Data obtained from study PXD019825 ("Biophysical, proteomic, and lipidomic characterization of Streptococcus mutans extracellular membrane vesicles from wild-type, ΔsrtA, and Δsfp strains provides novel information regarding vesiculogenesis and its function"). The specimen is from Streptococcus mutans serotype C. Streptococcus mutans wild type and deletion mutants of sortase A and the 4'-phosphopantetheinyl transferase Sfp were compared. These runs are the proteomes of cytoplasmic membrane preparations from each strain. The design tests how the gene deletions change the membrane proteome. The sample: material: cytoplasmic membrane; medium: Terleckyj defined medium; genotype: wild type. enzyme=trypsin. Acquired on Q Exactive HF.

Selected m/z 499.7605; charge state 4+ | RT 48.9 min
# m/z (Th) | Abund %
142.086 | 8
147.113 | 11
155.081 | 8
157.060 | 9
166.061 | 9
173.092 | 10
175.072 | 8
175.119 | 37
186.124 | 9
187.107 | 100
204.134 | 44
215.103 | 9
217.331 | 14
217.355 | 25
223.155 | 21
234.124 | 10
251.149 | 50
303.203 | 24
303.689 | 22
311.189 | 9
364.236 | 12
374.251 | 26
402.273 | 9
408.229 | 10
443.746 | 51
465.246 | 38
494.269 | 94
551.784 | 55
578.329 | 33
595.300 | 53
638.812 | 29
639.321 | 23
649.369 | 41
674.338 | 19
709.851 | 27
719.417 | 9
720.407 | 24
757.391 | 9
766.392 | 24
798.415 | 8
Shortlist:
  DVIHLAASSDTANQLRER [99%]
Error: -0.2 ppm; Intensity explained: 76%; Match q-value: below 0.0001
Ions assigned:
155.081 → TA-H2O internal
157.060 → SS-H2O internal
173.092 → TA internal
175.072 → SS internal
175.119 → y1
187.107 → a2
215.103 → b2
223.155 → IH-CO internal
251.149 → IH internal
364.236 → IHL internal
408.229 → y6 2+
443.746 → y7 2+
465.246 → b4
494.269 → y8 2+
551.784 → y9 2+
578.329 → b5
595.300 → y10 2+
638.812 → y11 2+
649.369 → b6
674.338 → y12 2+
709.851 → y13 2+
720.407 → b7
757.391 → y14-H2O 2+
766.392 → y14 2+
798.415 → y6-NH3